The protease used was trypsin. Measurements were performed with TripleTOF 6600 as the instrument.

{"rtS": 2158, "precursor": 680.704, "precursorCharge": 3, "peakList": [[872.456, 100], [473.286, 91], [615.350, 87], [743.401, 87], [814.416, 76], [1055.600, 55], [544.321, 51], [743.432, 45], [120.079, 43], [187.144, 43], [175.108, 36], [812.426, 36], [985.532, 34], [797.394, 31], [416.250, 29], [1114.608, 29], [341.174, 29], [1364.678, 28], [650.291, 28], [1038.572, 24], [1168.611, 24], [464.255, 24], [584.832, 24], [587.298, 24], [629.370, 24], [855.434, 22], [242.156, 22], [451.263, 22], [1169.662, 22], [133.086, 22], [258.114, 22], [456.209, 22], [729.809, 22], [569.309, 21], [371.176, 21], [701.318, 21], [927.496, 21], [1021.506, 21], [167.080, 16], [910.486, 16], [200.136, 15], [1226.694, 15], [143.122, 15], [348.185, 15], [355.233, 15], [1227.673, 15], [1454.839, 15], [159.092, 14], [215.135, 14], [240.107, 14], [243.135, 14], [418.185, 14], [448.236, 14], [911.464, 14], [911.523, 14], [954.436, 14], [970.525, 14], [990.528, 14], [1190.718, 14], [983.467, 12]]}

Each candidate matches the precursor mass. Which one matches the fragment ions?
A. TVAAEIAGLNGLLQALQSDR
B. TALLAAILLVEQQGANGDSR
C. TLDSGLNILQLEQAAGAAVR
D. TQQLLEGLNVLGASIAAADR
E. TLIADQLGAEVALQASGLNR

Choose C, TLDSGLNILQLEQAAGAAVR.

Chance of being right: 0.99
Assigned peaks:
| m/z | ion |
|---|---|
| 187.144 | a2 |
| 215.135 | b2 |
| 243.135 | LE internal |
| 355.233 | ILQ internal |
| 416.250 | y4 |
| 456.209 | b5-H2O |
| 473.286 | y5 |
| 544.321 | y6 |
| 569.309 | b6-H2O |
| 587.298 | b6 |
| 615.350 | y7 |
| 701.318 | b7 |
| 743.401 | y8 |
| 797.394 | b8-NH3 |
| 812.426 | y16++ |
| 814.416 | b8 |
| 855.434 | y9-NH3 |
| 872.456 | y9 |
| 910.486 | b9-NH3 |
| 927.496 | b9 |
| 985.532 | y10 |
| 1038.572 | b10-NH3 |
| 1055.600 | b10 |
| 1168.611 | b11 |
| 1226.694 | y12 |